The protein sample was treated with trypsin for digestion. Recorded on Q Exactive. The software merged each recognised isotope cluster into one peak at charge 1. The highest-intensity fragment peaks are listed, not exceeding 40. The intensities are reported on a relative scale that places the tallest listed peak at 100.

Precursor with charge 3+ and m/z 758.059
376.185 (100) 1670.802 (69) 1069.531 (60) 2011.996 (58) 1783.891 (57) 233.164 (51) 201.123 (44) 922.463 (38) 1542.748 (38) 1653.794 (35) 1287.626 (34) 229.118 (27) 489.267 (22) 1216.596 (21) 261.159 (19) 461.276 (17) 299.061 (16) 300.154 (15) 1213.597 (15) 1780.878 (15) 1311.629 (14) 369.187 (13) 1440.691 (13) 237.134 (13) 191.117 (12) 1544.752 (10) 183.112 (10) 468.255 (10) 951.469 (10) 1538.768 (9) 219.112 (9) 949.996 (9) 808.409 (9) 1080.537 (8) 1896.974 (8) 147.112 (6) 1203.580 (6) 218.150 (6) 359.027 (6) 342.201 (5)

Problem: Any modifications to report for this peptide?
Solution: No, there is none to report.

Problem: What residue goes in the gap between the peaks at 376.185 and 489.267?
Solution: Gap of 113.082 observed, consistent with residue mass 113.084 for leucine or isoleucine (L/I).

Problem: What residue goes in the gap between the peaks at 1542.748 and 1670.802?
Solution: The two peaks differ by 128.054; this matches glutamine (Q), residue mass 128.059.

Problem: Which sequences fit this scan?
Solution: LFDLIQSELYVRPDDVHVN (secure)

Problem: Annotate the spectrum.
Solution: 201.123 is int DL-28, 229.118 is int DL, 233.164 is a2, 237.134 is int VH, 261.159 is b2, 342.201 is int DLI, 369.187 is y3, 376.185 is b3, 461.276 is a4, 468.255 is y4, 489.267 is b4, 951.469 is y8, 1213.597 is y10, 1542.748 is y13, 1653.794 is y14-17, 1670.802 is y14, 1783.891 is y15, 1896.974 is y16, 2011.996 is y17